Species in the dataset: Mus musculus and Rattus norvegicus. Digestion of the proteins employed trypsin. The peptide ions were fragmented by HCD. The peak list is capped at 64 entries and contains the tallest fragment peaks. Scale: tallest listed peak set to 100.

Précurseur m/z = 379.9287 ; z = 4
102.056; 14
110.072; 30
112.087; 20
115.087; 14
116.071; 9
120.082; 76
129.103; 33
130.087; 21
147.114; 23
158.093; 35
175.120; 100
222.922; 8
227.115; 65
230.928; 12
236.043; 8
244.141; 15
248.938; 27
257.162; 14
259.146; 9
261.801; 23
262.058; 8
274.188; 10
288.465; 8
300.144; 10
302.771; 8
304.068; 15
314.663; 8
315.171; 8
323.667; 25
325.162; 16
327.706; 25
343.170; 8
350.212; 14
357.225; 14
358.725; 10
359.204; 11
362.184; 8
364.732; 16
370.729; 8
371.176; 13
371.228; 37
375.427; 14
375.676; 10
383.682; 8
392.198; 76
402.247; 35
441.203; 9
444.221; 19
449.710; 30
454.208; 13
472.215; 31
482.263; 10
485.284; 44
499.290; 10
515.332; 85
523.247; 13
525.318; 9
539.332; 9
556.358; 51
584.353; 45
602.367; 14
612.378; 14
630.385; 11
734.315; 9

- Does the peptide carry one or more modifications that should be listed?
  Yes. On the peptide: deamidation on N6.

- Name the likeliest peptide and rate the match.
  * ERGEFN[Deamidated]HERGER (very strong)

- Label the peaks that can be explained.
  175.120 → y(1)
259.146 → y(4)^2
323.667 → y(5)^2
392.198 → y(6)^2
261.801 → y(6)^3
449.710 → y(7)^2
300.144 → y(7)^3
523.247 → y(8)^2
343.170 → b(3)
472.215 → b(4)
734.315 → b(6)
158.093 → y(1)-17
314.663 → y(5)-18^2
383.682 → y(6)-17^2
441.203 → y(7)-17^2
325.162 → b(3)-18
454.208 → b(4)-18
102.056 → a(1)
444.221 → a(4)
375.427 → precursor-18^4
375.676 → precursor-17^4
110.072 → imm H
112.087 → imm R-17
120.082 → imm F

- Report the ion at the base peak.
  At m/z 175.120: y(1), corresponding to the last residue (R), charge 1+.

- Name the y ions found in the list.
  y1, y4, y5, y6, y7 and y8.

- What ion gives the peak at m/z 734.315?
  It is b(6) at m/z 734.315: the first 6 residues (ERGEFN), charge 1+.

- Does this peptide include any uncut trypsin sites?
  2: after R2 and R9.